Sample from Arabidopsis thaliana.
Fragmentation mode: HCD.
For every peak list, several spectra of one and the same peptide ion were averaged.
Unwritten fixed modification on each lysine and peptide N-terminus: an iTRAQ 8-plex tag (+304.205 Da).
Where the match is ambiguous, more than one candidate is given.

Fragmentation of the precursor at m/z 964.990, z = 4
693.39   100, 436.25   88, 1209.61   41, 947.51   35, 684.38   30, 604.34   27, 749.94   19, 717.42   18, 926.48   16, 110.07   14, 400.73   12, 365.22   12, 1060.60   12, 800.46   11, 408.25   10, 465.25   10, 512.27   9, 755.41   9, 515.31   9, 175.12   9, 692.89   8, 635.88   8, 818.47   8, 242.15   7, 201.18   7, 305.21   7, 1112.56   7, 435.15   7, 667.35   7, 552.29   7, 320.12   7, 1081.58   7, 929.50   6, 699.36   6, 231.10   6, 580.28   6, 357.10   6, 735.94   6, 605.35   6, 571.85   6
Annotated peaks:
  175.12 y1 +R
  684.38 y7
  755.41 y8 +A
  926.48 y10 +GN
  1112.56 y11 +W
  1209.61 y12 +P
  436.25 b1 +M
  604.34 b3 +PA
  717.42 b4 +L
  818.47 b5 +T
  947.51 b6 +E
  1060.60 b7 +I
  667.35 y7-NH3
  800.46 b5-H2O
  929.50 b6-H2O
  408.25 a1
  231.10 internal TE
  242.15 internal LQ
  320.12 internal FGD
  435.15 internal FGDD
  512.27 internal PALTE
  110.07 H immonium
  305.21 intact tag
  605.35 b3 isotope
Proposed peptide: MPALTEIFGDDSVLQFGGGTLGHPWGNAPGAVANR
How sure: probable
Modified residues: only the fixed ones
Bond coverage: 12 of 34
Protein's organism: Arabidopsis thaliana